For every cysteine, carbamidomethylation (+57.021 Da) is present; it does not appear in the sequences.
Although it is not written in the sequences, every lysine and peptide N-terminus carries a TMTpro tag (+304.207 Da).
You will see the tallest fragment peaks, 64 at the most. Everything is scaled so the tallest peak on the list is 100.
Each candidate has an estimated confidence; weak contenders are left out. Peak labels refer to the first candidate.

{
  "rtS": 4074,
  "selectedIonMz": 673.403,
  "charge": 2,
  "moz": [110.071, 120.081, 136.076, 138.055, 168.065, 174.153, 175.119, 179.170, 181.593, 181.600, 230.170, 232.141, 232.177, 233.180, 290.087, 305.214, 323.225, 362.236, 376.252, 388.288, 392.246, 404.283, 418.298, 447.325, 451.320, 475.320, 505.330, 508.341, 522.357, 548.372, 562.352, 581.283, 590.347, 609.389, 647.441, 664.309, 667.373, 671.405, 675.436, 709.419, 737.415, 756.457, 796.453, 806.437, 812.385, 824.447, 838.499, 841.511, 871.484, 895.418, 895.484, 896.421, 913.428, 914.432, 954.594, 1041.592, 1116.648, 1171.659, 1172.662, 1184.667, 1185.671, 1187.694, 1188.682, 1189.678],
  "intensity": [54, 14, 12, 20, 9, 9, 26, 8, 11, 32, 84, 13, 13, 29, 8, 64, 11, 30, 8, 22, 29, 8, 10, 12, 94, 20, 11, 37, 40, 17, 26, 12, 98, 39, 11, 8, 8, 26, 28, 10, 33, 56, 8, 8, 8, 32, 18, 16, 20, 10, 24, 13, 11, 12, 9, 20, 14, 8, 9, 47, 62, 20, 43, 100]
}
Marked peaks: 451.32 [y(1)] | 522.36 [y(2)] | 609.39 [y(3)] | 756.46 [y(4)] | 871.48 [y(5)] | 362.24 [b(1)] | 475.32 [b(2)] | 590.35 [b(3)] | 737.42 [b(4)] | 824.45 [b(5)] | 895.48 [b(6)] | 505.33 [y(2)-NH3] | 806.44 [b(5)-H2O] | 447.33 [a(2)] | 562.35 [a(3)] | 709.42 [a(4)] | 796.45 [a(5)] | 120.08 [imm(F)] | 305.21 [intact tag]
Best match: GLDFSAK (99%)
Modifications: only the fixed ones
Backbone bonds with an ion: 6 of 6
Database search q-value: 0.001
Organism: Mus musculus
Neutral mass: 1344.791 Da
Peptide ends: one end was not made by the enzyme

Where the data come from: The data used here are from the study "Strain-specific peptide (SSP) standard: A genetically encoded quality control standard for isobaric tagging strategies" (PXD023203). The sample comes from Mus musculus. The sample: material: liver; mixed channels: liver from 8 mouse strains (129S1/SvImJ, A/J, C57BL/6J, CAST/EiJ, NOD/ShiLtJ, NZO/HlLtJ, PWK/PhJ, WSB/EiJ). Digestion enzyme: trypsin. How were the spectra acquired? On Orbitrap Eclipse, using HCD.